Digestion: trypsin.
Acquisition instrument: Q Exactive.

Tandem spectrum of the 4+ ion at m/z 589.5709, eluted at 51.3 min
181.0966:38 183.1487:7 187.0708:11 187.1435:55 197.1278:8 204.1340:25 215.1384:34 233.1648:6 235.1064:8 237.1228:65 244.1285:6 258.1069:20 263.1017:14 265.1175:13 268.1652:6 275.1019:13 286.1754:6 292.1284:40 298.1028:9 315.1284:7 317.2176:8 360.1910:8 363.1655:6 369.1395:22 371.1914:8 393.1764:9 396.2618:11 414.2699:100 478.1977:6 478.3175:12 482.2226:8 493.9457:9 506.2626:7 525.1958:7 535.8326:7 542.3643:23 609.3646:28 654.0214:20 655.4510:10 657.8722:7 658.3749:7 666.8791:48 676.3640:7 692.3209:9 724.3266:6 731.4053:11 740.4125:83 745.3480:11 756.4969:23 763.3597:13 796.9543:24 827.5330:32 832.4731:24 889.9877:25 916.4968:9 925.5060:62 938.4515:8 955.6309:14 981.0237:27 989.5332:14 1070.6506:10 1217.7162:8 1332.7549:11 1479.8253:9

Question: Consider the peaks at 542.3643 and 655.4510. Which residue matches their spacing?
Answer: Difference 113.0867, in line with leucine or isoleucine (L/I) (residue mass 113.0841).

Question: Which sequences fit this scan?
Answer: ITYQADALFDFDKATLKPLGK (prob. 0.99)

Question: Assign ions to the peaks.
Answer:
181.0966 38 none
183.1487 7 none
187.0708 11 internal-AD
187.1435 55 a2
197.1278 8 b2-H2O
204.1340 25 y2
215.1384 34 b2
233.1648 6 none
235.1064 8 internal-FD-CO
237.1228 65 internal-TY-CO
244.1285 6 internal-DK
258.1069 20 internal-ADA
263.1017 14 internal-FD
265.1175 13 internal-TY
268.1652 6 internal-PLG
275.1019 13 none
286.1754 6 internal-ATL
292.1284 40 internal-YQ
298.1028 9 none
315.1284 7 internal-QAD
317.2176 8 y3
360.1910 8 b3-H2O
363.1655 6 internal-YQA
369.1395 22 none
371.1914 8 internal-ADAL
393.1764 9 internal-TYQ
396.2618 11 y4-H2O
414.2699 100 y4
478.1977 6 none
478.3175 12 y9++
482.2226 8 none
493.9457 9 y13+++
506.2626 7 b4
525.1958 7 internal-FDFD
535.8326 7 y10++
542.3643 23 y5
609.3646 28 y11++
654.0214 20 none
655.4510 10 y6
657.8722 7 y12-H2O++
658.3749 7 y12-H2O++ 13C
666.8791 48 y12++
676.3640 7 none
692.3209 9 b6
724.3266 6 none
731.4053 11 y13-H2O++
740.4125 83 y13++
745.3480 11 b7-H2O
756.4969 23 y7
763.3597 13 b7
796.9543 24 y14++
827.5330 32 y8
832.4731 24 y15++
889.9877 25 y16++
916.4968 9 y17-H2O++
925.5060 62 y17++
938.4515 8 none
955.6309 14 y9
981.0237 27 y18-NH3++
989.5332 14 y18++
1070.6506 10 y10
1217.7162 8 y11
1332.7549 11 y12
1479.8253 9 y13

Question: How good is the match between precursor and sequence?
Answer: The calculated m/z comes out at 589.5703, for an error of +1.0 ppm.